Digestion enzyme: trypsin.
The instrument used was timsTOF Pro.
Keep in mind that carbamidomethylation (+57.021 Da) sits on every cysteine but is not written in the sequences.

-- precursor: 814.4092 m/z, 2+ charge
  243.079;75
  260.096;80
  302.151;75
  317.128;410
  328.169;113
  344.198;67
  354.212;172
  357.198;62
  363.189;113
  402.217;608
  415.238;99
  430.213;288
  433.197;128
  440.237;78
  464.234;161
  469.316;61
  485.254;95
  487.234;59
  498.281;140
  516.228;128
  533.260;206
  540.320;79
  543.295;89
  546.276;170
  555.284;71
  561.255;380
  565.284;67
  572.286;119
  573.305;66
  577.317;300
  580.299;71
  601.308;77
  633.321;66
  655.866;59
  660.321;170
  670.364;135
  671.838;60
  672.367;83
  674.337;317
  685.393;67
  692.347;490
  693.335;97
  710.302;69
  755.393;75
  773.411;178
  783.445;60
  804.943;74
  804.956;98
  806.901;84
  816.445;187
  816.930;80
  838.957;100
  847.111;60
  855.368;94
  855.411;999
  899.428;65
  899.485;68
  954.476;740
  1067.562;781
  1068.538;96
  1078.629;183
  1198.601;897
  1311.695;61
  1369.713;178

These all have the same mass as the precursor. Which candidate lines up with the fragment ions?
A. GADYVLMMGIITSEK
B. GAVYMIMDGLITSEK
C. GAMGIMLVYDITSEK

GAMGIMLVYDITSEK, listed as C. Match counts for b and y ions: 3 for A, 3 for B and 14 for C.

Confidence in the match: 0.99
Assignments: internal-MGI (302.151), b4 (317.128), internal-MLV (344.198), y3 (363.189), a5 (402.217), internal-GIML (415.238), b5 (430.213), internal-MGIM (433.197), y4 (464.234), a6 (533.260), b6 (561.255), y5 (577.317), b7 (674.337), y6 (692.347), b8-H2O (755.393), b8 (773.411), y7 (855.411), y8 (954.476), y9 (1067.562), y10 (1198.601), y11 (1311.695)